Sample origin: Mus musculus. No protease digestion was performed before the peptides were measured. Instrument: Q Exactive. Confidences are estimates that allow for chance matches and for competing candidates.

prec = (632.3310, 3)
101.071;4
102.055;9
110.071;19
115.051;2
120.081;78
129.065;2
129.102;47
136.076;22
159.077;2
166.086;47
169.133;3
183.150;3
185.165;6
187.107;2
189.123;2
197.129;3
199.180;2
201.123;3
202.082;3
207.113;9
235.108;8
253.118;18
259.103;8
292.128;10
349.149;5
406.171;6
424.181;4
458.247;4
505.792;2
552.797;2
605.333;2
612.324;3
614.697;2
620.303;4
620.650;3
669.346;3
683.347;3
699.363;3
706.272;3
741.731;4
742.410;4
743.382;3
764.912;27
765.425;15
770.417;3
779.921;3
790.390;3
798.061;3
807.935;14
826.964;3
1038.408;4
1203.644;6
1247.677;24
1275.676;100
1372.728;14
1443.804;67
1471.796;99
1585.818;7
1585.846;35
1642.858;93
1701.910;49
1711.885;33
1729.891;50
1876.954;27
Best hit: LRELSFGRGSTAPVGGGSF (prob. 0.90)
Mods: none
Formula: C83H131N25O26
Theoretical neutral mass: 1893.9697 Da
Mass error: +0.8 ppm
Bond coverage: 7 of 18
Neutral mass: 1893.971 Da
Stretches of unproven order: L1-A12
Annotated peaks:
101.071;4 none
102.055;9 imm. E
110.071;19 none
115.051;2 int(GG)
120.081;78 imm. F
129.065;2 none
129.102;47 none
136.076;22 none
159.077;2 none
166.086;47 y1
169.133;3 int(PV-CO)
183.150;3 none
185.165;6 none
187.107;2 none
189.123;2 none
197.129;3 int(PV)
199.180;2 none
201.123;3 int(LS)
202.082;3 int(GGS)
207.113;9 none
235.108;8 y2-H2O
253.118;18 y2
259.103;8 int(GGGS)
292.128;10 y3-H2O
349.149;5 y4-H2O
406.171;6 y5-H2O
424.181;4 y5
458.247;4 none
505.792;2 none
552.797;2 none
605.333;2 none
612.324;3 none
614.697;2 none
620.303;4 y7
620.650;3 none
669.346;3 none
683.347;3 none
699.363;3 none
706.272;3 none
741.731;4 none
742.410;4 none
743.382;3 none
764.912;27 b15++
765.425;15 none
770.417;3 none
779.921;3 none
790.390;3 none
798.061;3 none
807.935;14 none
826.964;3 none
1038.408;4 none
1203.644;6 none
1247.677;24 a12
1275.676;100 b12
1372.728;14 b13
1443.804;67 a14
1471.796;99 b14
1585.818;7 none
1585.846;35 b16
1642.858;93 b17
1701.910;49 none
1711.885;33 b18-H2O
1729.891;50 b18
1876.954;27 none